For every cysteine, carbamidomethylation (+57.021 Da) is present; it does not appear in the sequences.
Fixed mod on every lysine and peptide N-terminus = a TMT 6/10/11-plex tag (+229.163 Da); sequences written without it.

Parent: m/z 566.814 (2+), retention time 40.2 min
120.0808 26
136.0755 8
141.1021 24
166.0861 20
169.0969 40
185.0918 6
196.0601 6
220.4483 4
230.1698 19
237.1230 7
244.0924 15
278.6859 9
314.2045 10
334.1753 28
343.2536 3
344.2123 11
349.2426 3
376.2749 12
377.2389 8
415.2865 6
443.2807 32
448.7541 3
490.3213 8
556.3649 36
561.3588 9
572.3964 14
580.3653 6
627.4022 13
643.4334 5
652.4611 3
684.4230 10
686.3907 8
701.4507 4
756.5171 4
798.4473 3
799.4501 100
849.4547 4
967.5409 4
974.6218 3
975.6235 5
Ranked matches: {"NVIAGDPAF": "almost certain, 99%"}
Modified residues: only the fixed ones
Calculated monoisotopic mass: 1131.6127 Da
Organism: Oceanidesulfovibrio marinus
Matched peaks:
120.0808,immonium F
141.1021,int(PA-CO)
166.0861,y1
169.0969,int(PA)
230.1698,cleaved tag
237.1230,y2
244.0924,int(AGD)
334.1753,y3
344.2123,b1
415.2865,a2
443.2807,b2
556.3649,b3
627.4022,b4
684.4230,b5
799.4501,b6
967.5409,b8

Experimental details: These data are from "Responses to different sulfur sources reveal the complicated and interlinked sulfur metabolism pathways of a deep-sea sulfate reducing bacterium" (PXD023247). The sample comes from Oceanidesulfovibrio marinus. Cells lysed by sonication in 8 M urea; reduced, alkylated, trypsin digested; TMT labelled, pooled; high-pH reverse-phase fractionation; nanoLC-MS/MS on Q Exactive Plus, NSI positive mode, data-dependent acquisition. Digestion protease: trypsin. The instrument in this experiment was Q Exactive Plus; ions were fragmented by HCD.